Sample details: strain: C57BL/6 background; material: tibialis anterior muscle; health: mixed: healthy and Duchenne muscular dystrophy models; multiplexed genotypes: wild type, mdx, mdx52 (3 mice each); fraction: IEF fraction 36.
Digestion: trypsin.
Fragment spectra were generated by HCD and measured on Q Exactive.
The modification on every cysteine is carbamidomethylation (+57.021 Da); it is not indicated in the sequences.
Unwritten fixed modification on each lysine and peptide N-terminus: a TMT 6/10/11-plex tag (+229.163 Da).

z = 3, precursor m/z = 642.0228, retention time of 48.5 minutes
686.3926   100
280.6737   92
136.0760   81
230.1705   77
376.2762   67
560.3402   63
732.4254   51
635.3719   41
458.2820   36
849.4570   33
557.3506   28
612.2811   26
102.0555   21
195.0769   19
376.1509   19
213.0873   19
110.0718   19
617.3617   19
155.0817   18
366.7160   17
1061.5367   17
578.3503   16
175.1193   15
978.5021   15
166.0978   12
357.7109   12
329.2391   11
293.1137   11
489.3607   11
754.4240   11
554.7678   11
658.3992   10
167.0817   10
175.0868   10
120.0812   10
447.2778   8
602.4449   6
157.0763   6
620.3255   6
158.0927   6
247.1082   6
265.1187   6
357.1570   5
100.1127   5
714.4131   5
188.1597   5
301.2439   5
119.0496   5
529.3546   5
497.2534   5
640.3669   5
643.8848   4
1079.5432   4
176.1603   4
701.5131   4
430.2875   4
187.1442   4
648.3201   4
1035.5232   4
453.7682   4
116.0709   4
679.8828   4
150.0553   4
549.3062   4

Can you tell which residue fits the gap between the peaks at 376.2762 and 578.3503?
That is a gap of 202.0741, so it matches tryptophan (W) with oxidation (residue mass 202.0742).

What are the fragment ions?
* 376.2762 = y1 +K
* 578.3503 = y2 +W[+15.9949]
* 635.3719 = y3 +G
* 732.4254 = y4 +P
* 366.7160 = y4(2+)
* 329.2391 = b1 +V
* 458.2820 = b2 +E
* 557.3506 = b3 +V
* 686.3926 = b4 +E
* 849.4570 = b5 +Y
* 978.5021 = b6 +E
* 1079.5432 = b7 +T
* 560.3402 = y2-18
* 617.3617 = y3-18
* 714.4131 = y4-18
* 1061.5367 = b7-18
* 301.2439 = a1
* 430.2875 = a2
* 529.3546 = a3
* 658.3992 = a4
* 155.0817 = internal PG
* 265.1187 = internal EY-28
* 293.1137 = internal EY
* 357.1570 = internal PGW[+15.9949]
* 102.0555 = imm E
* 136.0760 = imm Y
* 230.1705 = cleaved tag

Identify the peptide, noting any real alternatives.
{"VEVEYETLPGW[+15.9949]K": "90%"}

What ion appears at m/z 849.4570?
Peak m/z 849.4570 -> b5: the first 5 residues (VEVEY), charge 1+.

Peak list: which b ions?
b1, b2, b3, b4, b5, b6 and b7.